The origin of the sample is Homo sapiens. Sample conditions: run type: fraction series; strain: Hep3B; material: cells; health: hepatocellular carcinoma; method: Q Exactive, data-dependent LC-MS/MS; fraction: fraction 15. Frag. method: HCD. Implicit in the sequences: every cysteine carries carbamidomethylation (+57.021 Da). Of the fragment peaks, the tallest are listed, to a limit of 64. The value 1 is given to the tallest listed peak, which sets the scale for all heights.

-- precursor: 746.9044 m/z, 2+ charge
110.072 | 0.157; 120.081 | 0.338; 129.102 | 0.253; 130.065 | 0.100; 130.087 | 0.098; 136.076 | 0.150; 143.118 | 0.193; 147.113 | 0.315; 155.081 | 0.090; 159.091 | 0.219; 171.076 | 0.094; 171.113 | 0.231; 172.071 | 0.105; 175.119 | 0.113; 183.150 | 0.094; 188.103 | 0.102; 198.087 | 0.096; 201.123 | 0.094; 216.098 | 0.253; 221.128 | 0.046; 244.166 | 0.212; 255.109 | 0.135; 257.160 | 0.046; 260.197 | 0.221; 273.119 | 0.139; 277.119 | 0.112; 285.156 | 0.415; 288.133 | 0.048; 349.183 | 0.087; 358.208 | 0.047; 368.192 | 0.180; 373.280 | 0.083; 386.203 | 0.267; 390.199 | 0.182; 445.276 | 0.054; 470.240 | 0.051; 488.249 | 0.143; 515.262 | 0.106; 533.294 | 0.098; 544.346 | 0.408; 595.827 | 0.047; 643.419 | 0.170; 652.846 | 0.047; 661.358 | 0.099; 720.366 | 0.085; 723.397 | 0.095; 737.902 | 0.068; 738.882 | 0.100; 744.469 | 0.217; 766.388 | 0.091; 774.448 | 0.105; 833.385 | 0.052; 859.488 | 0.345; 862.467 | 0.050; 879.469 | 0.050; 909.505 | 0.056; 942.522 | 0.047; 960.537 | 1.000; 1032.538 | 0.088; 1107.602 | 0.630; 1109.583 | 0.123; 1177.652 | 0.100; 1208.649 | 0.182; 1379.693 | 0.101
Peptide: LGNTFTDTVGNILK [99%]
Modifications: none; Formula: C66H109N17O22; Theoretical neutral mass: 1491.7933 Da; Precursor error: +0.6 ppm; Backbone bonds with an ion: 11 of 13; From protein: HEAT repeat-containing protein 5A (HEATR5A, Q86XA9); Measured neutral mass: 1491.794 Da; Order not fixed by the main ion series: L1-G2, G10-N11
Assigned peaks:
110.072 | 0.157 [?]; 120.081 | 0.338 [Imm-F]; 129.102 | 0.253 [y1-H2O]; 130.065 | 0.100 [?]; 130.087 | 0.098 [y1-NH3]; 136.076 | 0.150 [?]; 143.118 | 0.193 [a2]; 147.113 | 0.315 [y1]; 155.081 | 0.090 [?]; 159.091 | 0.219 [?]; 171.076 | 0.094 [?]; 171.113 | 0.231 [b2]; 172.071 | 0.105 [GN internal]; 175.119 | 0.113 [?]; 183.150 | 0.094 [?]; 188.103 | 0.102 [NT-CO internal]; 198.087 | 0.096 [NT-H2O internal]; 201.123 | 0.094 [TV internal]; 216.098 | 0.253 [NT internal]; 221.128 | 0.046 [?]; 244.166 | 0.212 [?]; 255.109 | 0.135 [GNT-H2O internal]; 257.160 | 0.046 [a3]; 260.197 | 0.221 [y2]; 273.119 | 0.139 [GNT internal]; 277.119 | 0.112 [?]; 285.156 | 0.415 [b3]; 288.133 | 0.048 [?]; 349.183 | 0.087 [?]; 358.208 | 0.047 [a4]; 368.192 | 0.180 [b4-H2O]; 373.280 | 0.083 [y3]; 386.203 | 0.267 [b4]; 390.199 | 0.182 [?]; 445.276 | 0.054 [?]; 470.240 | 0.051 [?]; 488.249 | 0.143 [?]; 515.262 | 0.106 [b5-H2O]; 533.294 | 0.098 [?]; 544.346 | 0.408 [y5]; 595.827 | 0.047 [y11-H2O++]; 643.419 | 0.170 [y6]; 652.846 | 0.047 [y12-H2O++]; 661.358 | 0.099 [?]; 720.366 | 0.085 [?]; 723.397 | 0.095 [?]; 737.902 | 0.068 [p-H2O++]; 738.882 | 0.100 [?]; 744.469 | 0.217 [y7]; 766.388 | 0.091 [?]; 774.448 | 0.105 [?]; 833.385 | 0.052 [?]; 859.488 | 0.345 [y8]; 862.467 | 0.050 [?]; 879.469 | 0.050 [?]; 909.505 | 0.056 [?]; 942.522 | 0.047 [y9-H2O]; 960.537 | 1.000 [y9]; 1032.538 | 0.088 [?]; 1107.602 | 0.630 [y10]; 1109.583 | 0.123 [?]; 1177.652 | 0.100 [?]; 1208.649 | 0.182 [y11]; 1379.693 | 0.101 [?]